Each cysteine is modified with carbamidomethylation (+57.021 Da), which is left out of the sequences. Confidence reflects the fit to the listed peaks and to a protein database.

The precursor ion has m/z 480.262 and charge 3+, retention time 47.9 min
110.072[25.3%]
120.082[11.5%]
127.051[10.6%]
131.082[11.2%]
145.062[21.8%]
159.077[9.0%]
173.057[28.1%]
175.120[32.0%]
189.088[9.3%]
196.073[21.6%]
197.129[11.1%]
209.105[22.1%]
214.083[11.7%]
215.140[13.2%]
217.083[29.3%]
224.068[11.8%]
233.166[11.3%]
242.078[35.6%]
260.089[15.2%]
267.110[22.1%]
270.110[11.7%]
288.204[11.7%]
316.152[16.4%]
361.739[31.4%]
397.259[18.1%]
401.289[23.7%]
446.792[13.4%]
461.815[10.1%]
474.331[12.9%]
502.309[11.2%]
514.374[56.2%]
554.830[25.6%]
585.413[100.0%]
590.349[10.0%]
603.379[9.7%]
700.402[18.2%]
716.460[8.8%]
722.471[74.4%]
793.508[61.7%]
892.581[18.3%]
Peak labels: 110.072 = immonium H, 131.082 = int(SA-CO), 145.062 = a2+, 159.077 = int(SA), 173.057 = b2+, 175.120 = y1+, 189.088 = int(SE-CO), 209.105 = int(AH), 217.083 = int(SE), 242.078 = b3-H2O+, 260.089 = b3+, 288.204 = y2+, 316.152 = int(SEV), 361.739 = y6++, 397.259 = y7++, 401.289 = y3+, 446.792 = y8++, 502.309 = y9-H2O++, 514.374 = y4+, 554.830 = y10++, 585.413 = y5+, 590.349 = y11++, 722.471 = y6+, 793.508 = y7+, 892.581 = y8+
Ranking:
1) DGSASEVAHALLLR, secure, 99%
Elemental formula: C61H103N19O21
Theoretical neutral mass: 1437.7576 Da
Intensity explained: 78%
Source protein: Ceramide kinase-like protein (CERKL, Q49MI3)
Residues: 259-272
Protein's organism: Homo sapiens
Order taken from the database: D1-G2, S5-E6

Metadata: This sample is of Homo sapiens origin. Fragmentation mode: HCD.